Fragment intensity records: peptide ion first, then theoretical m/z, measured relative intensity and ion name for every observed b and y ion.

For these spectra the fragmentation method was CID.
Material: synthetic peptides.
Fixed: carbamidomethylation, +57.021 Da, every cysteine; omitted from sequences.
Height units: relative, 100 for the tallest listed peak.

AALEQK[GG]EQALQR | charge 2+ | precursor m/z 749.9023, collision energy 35
256.166,"4" "b3"
303.178,"43" "y2"
385.208,"20" "b4"
416.262,"66" "y3"
442.727,"1" "b7(2+)"
487.299,"100" "y4"
493.773,"5" "y7(2+)"
513.267,"7" "b5"
557.802,"18" "y8(2+)"
615.357,"89" "y5"
622.323,"37" "y9(2+)"
662.846,"2" "b11(2+)"
678.865,"100" "y10(2+)"
714.384,"11" "y11(2+)"
744.400,"50" "y6"
755.405,"5" "b6"
884.447,"29" "b7"
986.538,"79" "y7"
1012.506,"37" "b8"
1083.543,"49" "b9"
1114.596,"47" "y8"
1196.627,"43" "b10"
1243.639,"17" "y9"
1324.686,"42" "b11"

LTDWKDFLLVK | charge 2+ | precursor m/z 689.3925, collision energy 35
215.139,"5" "b2"
246.181,"13" "y2"
330.166,"13" "b3"
359.265,"10" "y3"
367.726,"1" "y6(2+)"
431.773,"5" "y7(2+)"
453.721,"2" "b7(2+)"
472.349,"12" "y4"
510.263,"5" "b8(2+)"
516.245,"25" "b4"
524.813,"100" "y8(2+)"
566.805,"7" "b9(2+)"
582.327,"72" "y9(2+)"
616.340,"10" "b10(2+)"
619.418,"45" "y5"
632.850,"95" "y10(2+)"
644.340,"13" "b5"
734.445,"69" "y6"
759.367,"28" "b6"
862.540,"58" "y7"
906.436,"9" "b7"
1019.520,"25" "b8"
1048.619,"37" "y8"
1132.604,"37" "b9"
1163.646,"23" "y9"
1231.672,"37" "b10"
1264.694,"3" "y10"

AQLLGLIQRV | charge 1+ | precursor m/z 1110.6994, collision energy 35
483.293,"12" "b5"
596.377,"38" "b6"
685.436,"12" "y6"
709.461,"19" "b7"
798.520,"12" "y7"
837.519,"6" "b8"
911.604,"12" "y8"
993.620,"100" "b9"

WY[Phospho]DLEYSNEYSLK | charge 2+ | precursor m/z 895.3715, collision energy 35
347.229,"5" "y3"
377.193,"1" "y6(2+)"
430.116,"15" "b2"
502.240,"2" "y8(2+)"
510.292,"13" "y4"
545.143,"25" "b3"
623.304,"3" "y10(2+)"
639.335,"7" "y5"
658.227,"18" "b4"
680.817,"3" "y11(2+)"
753.378,"16" "y6"
787.270,"44" "b5"
802.332,"5" "y12(2+)"
840.410,"74" "y7"
950.333,"18" "b6"
1003.473,"100" "y8"
1037.365,"4" "b7"
1132.516,"52" "y9"
1151.408,"2" "b8"
1245.600,"16" "y10"
1280.451,"5" "b9"
1360.627,"30" "y11"
1443.514,"5" "b10"
1530.546,"2" "b11"
1603.656,"2" "y12"
1643.630,"2" "b12"

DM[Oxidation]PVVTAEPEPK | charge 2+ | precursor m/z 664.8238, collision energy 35
244.166,"3" "y2"
263.070,"18" "b2"
459.191,"16" "b4"
470.261,"14" "y4"
533.793,"58" "y10(2+)"
558.259,"22" "b5"
599.304,"10" "y5"
607.310,"3" "y11(2+)"
670.341,"3" "y6"
730.344,"6" "b7"
771.388,"41" "y7"
859.387,"9" "b8"
870.457,"34" "y8"
969.525,"2" "y9"
1066.578,"100" "y10"
1085.482,"4" "b10"

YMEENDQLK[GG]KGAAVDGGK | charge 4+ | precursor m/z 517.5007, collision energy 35
261.156,"10" "y3"
268.152,"3" "y9(3+)"
295.111,"10" "b2"
376.183,"7" "y4"
386.559,"3" "y11(3+)"
401.725,"6" "y9(2+)"
424.154,"5" "b3"
429.246,"4" "y12(3+)"
465.219,"2" "b10(3+)"
467.588,"3" "y13(3+)"
475.251,"7" "y5"
484.226,"1" "b11(3+)"
505.602,"8" "y14(3+)"
507.905,"6" "b12(3+)"
522.793,"8" "y10(2+)"
531.584,"1" "b13(3+)"
546.288,"10" "y6"
548.616,"5" "y15(3+)"
553.196,"5" "b4"
564.607,"2" "b14(3+)"
579.336,"16" "y11(2+)"
591.631,"100" "y16(3+)"
602.949,"8" "b15(3+)"
617.325,"4" "y7"
621.956,"2" "b16(3+)"
633.277,"3" "b9(2+)"
635.311,"56" "y17(3+)"
640.963,"3" "b17(3+)"
643.365,"7" "y12(2+)"
667.239,"4" "b5"
674.347,"8" "y8"
697.324,"1" "b10(2+)"
700.878,"4" "y13(2+)"
725.835,"1" "b11(2+)"
757.900,"4" "y14(2+)"
761.354,"1" "b12(2+)"
782.266,"4" "b6"
796.872,"1" "b13(2+)"
822.421,"2" "y15(2+)"
886.942,"1" "y16(2+)"
910.325,"3" "b7"

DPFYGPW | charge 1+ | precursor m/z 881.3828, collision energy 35
302.150,"33" "y2"
359.171,"18" "y3"
360.155,"29" "b3"
522.235,"30" "y4"
523.219,"50" "b4"
580.240,"100" "b5"
669.303,"14" "y5"
677.293,"12" "b6"
766.356,"10" "y6"

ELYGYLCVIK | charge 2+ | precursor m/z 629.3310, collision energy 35
243.134,"61" "b2"
260.197,"18" "y2"
316.694,"2" "y5(2+)"
359.265,"15" "y3"
398.225,"1" "y6(2+)"
406.197,"6" "b3"
426.736,"4" "y7(2+)"
463.219,"9" "b4"
508.268,"92" "y8(2+)"
519.296,"80" "y4"
564.810,"20" "y9(2+)"
632.380,"9" "y5"
739.366,"13" "b6"
795.443,"45" "y6"
852.465,"75" "y7"
899.397,"7" "b7"
998.465,"15" "b8"
1015.528,"100" "y8"
1111.549,"27" "b9"
1128.612,"7" "y9"

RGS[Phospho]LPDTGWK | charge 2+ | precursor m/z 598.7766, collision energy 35
214.130,"5" "b2"
333.192,"4" "y2"
352.174,"2" "y6(2+)"
381.128,"2" "b3"
390.214,"4" "y3"
432.684,"8" "b8(2+)"
491.261,"100" "y4"
492.215,"17" "y8(2+)"
494.212,"3" "b4"
591.265,"2" "b5"
703.341,"16" "y6"
706.292,"51" "b6"
807.340,"1" "b7"
816.425,"17" "y7"
864.361,"3" "b8"
983.423,"6" "y8"
1050.440,"8" "b9"

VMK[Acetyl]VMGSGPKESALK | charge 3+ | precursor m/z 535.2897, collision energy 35
231.116,"5" "b2"
401.222,"14" "b3"
418.266,"1" "y4"
458.759,"15" "y9(2+)"
487.269,"4" "y10(2+)"
500.290,"3" "b4"
529.280,"3" "b10(2+)"
552.790,"11" "y11(2+)"
602.324,"49" "y12(2+)"
631.331,"1" "b5"
687.376,"100" "y13(2+)"
752.897,"14" "y14(2+)"

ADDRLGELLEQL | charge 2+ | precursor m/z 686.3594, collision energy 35
260.160,"10" "y2"
389.203,"9" "y3"
435.719,"1" "b8(2+)"
458.199,"5" "b4"
492.261,"7" "b9(2+)"
502.287,"11" "y4"
556.783,"22" "b10(2+)"
571.283,"14" "b5"
593.327,"4" "y10(2+)"
615.371,"14" "y5"
620.812,"100" "b11(2+)"
628.305,"7" "b6"
650.841,"3" "y11(2+)"
744.414,"3" "y6"
757.348,"26" "b7"
801.435,"6" "y7"
870.432,"42" "b8"
914.519,"4" "y8"
983.516,"76" "b9"
1112.558,"47" "b10"
1240.617,"3" "b11"